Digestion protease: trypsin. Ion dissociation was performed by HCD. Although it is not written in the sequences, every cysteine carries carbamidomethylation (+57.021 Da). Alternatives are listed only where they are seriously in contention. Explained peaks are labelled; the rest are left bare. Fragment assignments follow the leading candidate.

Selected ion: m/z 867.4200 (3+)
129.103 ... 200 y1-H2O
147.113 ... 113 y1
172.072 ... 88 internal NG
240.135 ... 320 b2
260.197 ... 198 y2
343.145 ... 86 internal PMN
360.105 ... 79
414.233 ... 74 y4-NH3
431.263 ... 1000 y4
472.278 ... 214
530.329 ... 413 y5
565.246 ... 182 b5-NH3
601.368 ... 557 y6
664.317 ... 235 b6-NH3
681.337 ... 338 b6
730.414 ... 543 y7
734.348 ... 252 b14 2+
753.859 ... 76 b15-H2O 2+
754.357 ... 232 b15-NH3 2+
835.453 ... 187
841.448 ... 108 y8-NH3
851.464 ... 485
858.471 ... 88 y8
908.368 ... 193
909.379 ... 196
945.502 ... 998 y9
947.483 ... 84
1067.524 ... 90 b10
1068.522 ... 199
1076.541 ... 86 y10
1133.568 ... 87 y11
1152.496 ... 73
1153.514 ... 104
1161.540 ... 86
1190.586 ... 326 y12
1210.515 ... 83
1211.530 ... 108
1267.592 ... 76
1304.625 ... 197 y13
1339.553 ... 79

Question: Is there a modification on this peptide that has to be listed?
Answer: Yes, the peptide has cyclisation to pyroglutamate on the N-terminus.

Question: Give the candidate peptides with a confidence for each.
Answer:
#1 [Gln->pyro-Glu]-QKPMNVGLSETQNGGMSQEAVGNIK, very strong, 99%

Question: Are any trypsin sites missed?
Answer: No site was missed.

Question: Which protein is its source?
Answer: ATP-dependent RNA helicase DDX18 (DDX18, Q9NVP1), residues 58 to 82.

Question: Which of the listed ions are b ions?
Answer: b2, b6, b10 and b14.